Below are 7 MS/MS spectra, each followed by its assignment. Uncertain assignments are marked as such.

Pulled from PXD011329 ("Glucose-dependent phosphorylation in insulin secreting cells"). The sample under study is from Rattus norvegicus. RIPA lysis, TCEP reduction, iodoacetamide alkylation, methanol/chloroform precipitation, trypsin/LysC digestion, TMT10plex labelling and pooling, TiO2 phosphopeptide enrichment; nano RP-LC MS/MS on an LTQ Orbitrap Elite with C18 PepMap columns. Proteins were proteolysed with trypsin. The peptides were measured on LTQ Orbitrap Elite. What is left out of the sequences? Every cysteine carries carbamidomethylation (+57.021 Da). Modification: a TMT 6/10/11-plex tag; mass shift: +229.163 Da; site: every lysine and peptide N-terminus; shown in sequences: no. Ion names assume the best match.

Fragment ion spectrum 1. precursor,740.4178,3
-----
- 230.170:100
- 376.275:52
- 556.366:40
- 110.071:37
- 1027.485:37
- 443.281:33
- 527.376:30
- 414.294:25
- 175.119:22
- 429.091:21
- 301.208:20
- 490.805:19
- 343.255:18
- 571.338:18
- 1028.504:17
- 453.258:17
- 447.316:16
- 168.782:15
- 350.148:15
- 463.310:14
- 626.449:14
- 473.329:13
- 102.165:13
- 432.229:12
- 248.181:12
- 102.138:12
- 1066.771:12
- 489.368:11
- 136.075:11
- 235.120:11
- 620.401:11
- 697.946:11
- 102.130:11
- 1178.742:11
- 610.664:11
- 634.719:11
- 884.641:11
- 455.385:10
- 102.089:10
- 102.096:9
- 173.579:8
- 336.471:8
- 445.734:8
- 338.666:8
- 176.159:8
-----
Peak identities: no assignments
Interpretation: unidentified

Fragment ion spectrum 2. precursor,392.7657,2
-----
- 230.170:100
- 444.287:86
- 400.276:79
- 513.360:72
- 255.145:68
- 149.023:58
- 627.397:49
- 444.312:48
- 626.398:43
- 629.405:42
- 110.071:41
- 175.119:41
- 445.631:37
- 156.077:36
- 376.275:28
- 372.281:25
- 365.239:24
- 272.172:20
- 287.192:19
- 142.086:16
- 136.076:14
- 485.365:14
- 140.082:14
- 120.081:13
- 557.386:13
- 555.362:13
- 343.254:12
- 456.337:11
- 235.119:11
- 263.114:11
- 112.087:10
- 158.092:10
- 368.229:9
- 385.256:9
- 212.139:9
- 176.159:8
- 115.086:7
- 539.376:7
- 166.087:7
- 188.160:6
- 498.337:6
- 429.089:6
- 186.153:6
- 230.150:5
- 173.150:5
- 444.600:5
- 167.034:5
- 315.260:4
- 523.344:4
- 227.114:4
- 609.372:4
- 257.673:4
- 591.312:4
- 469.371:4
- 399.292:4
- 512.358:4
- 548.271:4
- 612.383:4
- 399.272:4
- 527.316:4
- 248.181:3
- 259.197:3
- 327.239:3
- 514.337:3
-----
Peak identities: no assignments
Interpretation: no confident match

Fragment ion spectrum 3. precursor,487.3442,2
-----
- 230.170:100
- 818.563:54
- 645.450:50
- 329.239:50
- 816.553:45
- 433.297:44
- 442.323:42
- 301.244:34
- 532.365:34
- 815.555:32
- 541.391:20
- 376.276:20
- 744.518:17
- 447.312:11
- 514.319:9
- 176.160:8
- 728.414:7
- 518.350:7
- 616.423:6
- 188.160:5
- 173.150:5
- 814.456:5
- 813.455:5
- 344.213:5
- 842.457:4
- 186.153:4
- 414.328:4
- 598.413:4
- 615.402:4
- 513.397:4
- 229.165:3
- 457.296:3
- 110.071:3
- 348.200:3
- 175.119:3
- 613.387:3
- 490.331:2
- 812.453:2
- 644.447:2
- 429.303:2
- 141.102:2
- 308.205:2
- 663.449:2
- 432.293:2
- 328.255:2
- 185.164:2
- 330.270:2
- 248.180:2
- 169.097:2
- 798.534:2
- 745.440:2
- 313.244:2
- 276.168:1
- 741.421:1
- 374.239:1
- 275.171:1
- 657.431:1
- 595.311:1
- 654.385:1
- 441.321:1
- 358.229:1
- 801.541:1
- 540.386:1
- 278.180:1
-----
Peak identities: no assignments
Interpretation: none found

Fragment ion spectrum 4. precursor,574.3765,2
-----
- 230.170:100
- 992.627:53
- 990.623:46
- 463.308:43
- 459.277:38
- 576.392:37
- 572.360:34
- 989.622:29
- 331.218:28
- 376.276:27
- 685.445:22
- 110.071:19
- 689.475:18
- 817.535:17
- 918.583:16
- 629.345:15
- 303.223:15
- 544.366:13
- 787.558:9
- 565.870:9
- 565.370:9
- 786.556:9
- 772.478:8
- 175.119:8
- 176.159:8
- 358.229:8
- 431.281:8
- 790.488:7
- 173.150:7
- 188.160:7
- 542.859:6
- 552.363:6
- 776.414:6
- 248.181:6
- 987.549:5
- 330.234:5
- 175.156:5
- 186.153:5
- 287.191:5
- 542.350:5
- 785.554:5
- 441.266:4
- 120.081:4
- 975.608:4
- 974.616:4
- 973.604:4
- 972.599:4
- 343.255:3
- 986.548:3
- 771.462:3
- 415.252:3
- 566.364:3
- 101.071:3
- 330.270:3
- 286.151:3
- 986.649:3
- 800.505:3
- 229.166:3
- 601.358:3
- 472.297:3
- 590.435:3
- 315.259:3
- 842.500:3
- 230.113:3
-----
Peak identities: no assignments
Interpretation: unidentified

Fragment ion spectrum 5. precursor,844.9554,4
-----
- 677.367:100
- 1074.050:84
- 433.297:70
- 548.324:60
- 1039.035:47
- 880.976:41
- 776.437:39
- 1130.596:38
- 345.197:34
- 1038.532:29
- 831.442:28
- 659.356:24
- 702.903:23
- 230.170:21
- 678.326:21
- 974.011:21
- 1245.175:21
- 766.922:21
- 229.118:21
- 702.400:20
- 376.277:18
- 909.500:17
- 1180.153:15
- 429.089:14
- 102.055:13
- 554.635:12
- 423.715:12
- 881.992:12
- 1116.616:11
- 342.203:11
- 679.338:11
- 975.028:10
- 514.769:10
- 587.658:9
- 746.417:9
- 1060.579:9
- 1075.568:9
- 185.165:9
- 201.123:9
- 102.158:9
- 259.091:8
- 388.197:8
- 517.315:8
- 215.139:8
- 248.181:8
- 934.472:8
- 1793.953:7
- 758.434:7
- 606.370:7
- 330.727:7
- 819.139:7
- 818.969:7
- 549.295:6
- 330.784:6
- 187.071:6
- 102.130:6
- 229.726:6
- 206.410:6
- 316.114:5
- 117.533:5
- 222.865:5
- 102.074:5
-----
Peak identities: no assignments
Interpretation: unknown

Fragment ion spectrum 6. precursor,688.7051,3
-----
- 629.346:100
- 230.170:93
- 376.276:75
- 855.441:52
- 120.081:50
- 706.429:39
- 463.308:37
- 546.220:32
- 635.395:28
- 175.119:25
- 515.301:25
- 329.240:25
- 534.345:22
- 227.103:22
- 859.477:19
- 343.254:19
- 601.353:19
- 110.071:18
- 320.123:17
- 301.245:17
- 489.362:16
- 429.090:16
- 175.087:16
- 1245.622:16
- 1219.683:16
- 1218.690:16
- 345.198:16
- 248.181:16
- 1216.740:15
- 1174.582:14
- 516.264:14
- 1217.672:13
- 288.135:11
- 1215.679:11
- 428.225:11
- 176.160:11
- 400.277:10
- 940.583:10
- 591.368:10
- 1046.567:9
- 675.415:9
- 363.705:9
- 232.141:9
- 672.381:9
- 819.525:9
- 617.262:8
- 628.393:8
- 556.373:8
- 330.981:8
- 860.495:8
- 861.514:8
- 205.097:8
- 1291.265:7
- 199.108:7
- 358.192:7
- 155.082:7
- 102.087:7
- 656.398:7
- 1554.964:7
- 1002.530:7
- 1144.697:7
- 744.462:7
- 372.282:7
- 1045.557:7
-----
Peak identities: no assignments
Interpretation: unknown

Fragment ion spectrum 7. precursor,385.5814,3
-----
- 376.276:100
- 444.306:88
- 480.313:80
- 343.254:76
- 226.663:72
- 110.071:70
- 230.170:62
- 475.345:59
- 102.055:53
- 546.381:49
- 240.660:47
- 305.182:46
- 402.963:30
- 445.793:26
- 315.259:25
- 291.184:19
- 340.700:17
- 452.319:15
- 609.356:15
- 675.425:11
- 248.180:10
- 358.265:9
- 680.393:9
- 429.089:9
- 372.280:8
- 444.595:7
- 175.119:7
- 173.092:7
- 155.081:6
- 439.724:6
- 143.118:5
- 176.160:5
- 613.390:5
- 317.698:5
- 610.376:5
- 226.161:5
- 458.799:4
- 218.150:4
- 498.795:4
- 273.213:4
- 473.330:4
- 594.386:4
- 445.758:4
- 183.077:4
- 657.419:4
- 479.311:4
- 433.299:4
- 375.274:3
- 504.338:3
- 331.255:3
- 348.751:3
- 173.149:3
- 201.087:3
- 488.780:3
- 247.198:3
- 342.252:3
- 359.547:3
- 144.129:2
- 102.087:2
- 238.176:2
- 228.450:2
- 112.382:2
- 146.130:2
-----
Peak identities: no assignments
Interpretation: unassigned